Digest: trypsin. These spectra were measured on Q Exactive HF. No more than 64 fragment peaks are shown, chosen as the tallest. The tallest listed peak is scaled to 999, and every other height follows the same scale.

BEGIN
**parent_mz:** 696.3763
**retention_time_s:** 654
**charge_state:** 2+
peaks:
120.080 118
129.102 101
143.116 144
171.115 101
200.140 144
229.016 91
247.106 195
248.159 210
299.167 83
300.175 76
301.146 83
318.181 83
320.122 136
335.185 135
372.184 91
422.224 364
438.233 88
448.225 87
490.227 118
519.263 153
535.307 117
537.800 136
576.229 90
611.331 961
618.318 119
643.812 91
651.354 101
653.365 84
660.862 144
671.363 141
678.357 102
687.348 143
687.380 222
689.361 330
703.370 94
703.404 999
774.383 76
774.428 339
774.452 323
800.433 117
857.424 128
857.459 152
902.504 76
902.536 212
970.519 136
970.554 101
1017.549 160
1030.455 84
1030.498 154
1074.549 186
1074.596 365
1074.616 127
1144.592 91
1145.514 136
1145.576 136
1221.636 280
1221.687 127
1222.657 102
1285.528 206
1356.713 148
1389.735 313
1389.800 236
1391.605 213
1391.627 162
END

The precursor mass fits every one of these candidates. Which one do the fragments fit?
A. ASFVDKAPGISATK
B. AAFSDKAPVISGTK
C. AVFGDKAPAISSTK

C.

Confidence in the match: firm
Assigned peaks: [(120.080, "imm(F)"), (129.102, "y1-18"), (143.116, "a2"), (171.115, "b2"), (200.140, "int(KA)"), (248.159, "y2"), (300.175, "b3-18"), (318.181, "b3"), (320.122, "int(FGD)"), (372.184, "int(GDKA)"), (422.224, "y4"), (490.227, "b5"), (535.307, "y5"), (537.800, "y11^2+"), (611.331, "y12^2+"), (618.318, "b6"), (660.862, "y13^2+"), (671.363, "b7-18"), (687.380, "precursor-18^2+"), (689.361, "b7"), (703.404, "y7"), (774.428, "y8"), (857.459, "b9"), (902.536, "y9"), (970.519, "b10"), (1017.549, "y10"), (1074.596, "y11"), (1144.592, "b12"), (1221.636, "y12")]